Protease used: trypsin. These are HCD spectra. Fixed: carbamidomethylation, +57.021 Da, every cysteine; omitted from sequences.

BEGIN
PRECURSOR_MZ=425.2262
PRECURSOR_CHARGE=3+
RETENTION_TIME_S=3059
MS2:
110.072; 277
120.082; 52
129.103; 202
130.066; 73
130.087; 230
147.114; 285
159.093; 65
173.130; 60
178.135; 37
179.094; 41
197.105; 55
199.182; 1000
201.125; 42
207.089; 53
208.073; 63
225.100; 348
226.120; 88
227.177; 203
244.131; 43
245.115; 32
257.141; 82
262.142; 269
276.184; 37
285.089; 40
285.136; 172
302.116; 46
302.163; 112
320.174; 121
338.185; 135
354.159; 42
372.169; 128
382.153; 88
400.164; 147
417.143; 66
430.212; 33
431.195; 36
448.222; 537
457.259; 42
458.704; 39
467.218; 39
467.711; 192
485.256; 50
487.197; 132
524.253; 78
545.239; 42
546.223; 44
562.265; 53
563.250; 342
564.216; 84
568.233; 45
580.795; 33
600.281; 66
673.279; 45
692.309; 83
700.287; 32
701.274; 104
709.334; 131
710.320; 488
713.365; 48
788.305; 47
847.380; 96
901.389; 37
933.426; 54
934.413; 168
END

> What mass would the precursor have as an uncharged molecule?
Taking the proton mass 1.00728 off the m/z and then multiplying by 3 gives 1272.657 Da.

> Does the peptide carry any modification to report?
Yes, it bears deamidation on N7.

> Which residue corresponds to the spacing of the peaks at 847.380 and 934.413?
Between the peaks lies a gap of 87.033, matching serine (S), for which the residue mass is 87.032.

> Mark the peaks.
147.114 [y1 +K], 262.142 [y2 +D], 448.222 [y3 +W], 563.250 [y4 +N[Deamidated]], 710.320 [y5 +F], 847.380 [y6 +H], 934.413 [y7 +S], 467.711 [y7^2], 524.253 [y8^2 +L], 580.795 [y9^2 +L], 227.177 [b2 +IL], 129.103 [y1-H2O], 130.087 [y1-NH3], 244.131 [y2-H2O], 245.115 [y2-NH3], 430.212 [y3-H2O], 431.195 [y3-NH3], 545.239 [y4-H2O], 546.223 [y4-NH3], 692.309 [y5-H2O], 458.704 [y7-H2O^2], 199.182 [a2], 173.130 [internal-LS-CO], 197.105 [internal-SH-CO], 201.125 [internal-LS], 207.089 [internal-SH-H2O], 225.100 [internal-SH], 257.141 [internal-HF-CO], 285.136 [internal-HF], 302.116 [internal-N[Deamidated]W], 320.174 [internal-LSH-H2O], 338.185 [internal-LSH], 354.159 [internal-SHF-H2O], 372.169 [internal-SHF], 400.164 [internal-HFN[Deamidated]], 417.143 [internal-N[Deamidated]WD], 485.256 [internal-LSHF], 487.197 [internal-SHFN[Deamidated]], 564.216 [internal-FN[Deamidated]WD], 110.072 [imm. H], 120.082 [imm. F], 159.093 [imm. W]

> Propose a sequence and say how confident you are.
1) ILLSHFN[Deamidated]WDK: 99%

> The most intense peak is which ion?
The signal at m/z 199.182 corresponds to a2, namely the first 2 residues (IL), charge 1+, minus CO.

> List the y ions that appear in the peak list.
y1, y2, y3, y4, y5, y6, y7, y8 and y9.